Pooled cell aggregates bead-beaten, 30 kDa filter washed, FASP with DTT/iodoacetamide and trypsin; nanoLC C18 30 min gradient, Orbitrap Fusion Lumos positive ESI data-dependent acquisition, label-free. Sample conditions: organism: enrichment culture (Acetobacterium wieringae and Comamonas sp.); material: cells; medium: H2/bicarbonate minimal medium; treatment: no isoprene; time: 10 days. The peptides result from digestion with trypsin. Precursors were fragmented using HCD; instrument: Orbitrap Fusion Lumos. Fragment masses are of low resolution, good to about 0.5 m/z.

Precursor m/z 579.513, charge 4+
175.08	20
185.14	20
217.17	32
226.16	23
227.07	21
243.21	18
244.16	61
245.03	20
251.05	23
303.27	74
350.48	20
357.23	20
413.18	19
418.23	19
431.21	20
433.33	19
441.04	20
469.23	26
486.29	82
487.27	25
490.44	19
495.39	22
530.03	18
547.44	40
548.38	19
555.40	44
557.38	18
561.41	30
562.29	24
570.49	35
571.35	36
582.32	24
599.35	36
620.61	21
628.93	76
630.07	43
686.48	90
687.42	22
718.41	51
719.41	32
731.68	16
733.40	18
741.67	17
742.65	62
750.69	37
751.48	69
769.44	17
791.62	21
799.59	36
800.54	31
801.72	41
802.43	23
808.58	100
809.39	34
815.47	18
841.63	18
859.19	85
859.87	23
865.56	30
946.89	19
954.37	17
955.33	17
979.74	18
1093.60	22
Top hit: NKNELTDEDYNNFYHDKR
How sure: 99%
Other contenders: none
Chemical formula: C99H143N29O36 | Backbone bonds with an ion: 16 of 17 | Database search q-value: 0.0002 | Observed mass: 2314.023 Da | Order not fixed by the main ion series: N1-K2
Fragment assignments:
175.08  y_1
226.16  b_2-NH3
243.21  b_2
303.27  y_2
357.23  b_3
418.23  y_3
433.33  y_6++
469.23  b_4-NH3
486.29  b_4
487.27  b_4 isotope
490.44  y_7++
547.44  y_8++
555.40  y_4
582.32  b_5-NH3
599.35  b_5
628.93  y_9++
686.48  y_10++
718.41  y_5
750.69  y_11++
799.59  b_13++
808.58  y_12++
815.47  b_7
859.19  y_13++
865.56  y_6
1093.60  y_8